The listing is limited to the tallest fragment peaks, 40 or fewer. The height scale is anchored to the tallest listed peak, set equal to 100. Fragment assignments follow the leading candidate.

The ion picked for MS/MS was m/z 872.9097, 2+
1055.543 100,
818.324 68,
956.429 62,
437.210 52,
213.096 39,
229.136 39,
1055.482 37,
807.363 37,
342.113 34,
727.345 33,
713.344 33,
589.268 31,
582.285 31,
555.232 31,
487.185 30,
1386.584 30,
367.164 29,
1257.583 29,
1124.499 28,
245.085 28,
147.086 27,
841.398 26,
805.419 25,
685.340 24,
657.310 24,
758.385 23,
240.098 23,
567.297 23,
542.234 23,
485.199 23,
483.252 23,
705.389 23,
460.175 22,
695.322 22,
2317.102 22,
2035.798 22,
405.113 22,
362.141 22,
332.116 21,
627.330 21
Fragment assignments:
  367.16 b(4)-H2O
  685.34 a(7)
  695.32 b(7)-H2O
  713.34 b(7)
  841.40 b(8)
  956.43 b(9)
  1055.48 b(10)
  1124.50 b(11)-H2O
  1257.58 b(12)
  1386.58 b(13)
Proposed sequence: DPTAQSLQDVSDEQVL
Confidence: probable
Modifications: none
Error: -6.6 ppm
Share of listed intensity explained: 25%
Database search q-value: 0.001
Species: Homo sapiens
Precursor neutral mass: 1743.805 Da

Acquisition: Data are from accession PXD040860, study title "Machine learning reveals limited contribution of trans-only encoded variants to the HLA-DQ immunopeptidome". Species sampled: Homo sapiens. No enzymatic digestion preceded the measurement of these peptides. Measured on TripleTOF 5600.